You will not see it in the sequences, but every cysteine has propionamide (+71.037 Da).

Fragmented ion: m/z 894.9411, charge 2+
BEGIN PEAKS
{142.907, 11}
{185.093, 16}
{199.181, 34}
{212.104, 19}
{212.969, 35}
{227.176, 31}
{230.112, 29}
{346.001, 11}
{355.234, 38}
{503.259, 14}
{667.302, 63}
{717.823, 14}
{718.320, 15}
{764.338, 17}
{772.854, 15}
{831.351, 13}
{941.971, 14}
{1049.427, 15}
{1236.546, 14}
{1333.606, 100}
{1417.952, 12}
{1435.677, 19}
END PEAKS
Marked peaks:
199.181: a2
212.104: int. QT-H2O
227.176: b2
230.112: int. QT
355.234: b3
503.259: y4
667.302: y11^2
717.823: y12^2
718.320: y12^2 M+1
772.854: y13-H2O^2
831.351: y7-NH3
1049.427: y8-NH3
1236.546: y10
1333.606: y11
Sequence: IIQTPGLW(+31.99)ESENQNK
Match confidence: 0.35
Measured neutral mass: 1787.868 Da

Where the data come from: The sample was sourced from Bos taurus. Conditions of this sample: strain: German Holstein; material: kidney cortex and medulla; medium: total mixed ration, 15% crude protein. The proteins were cleaved with trypsin. Run on Q Exactive HF.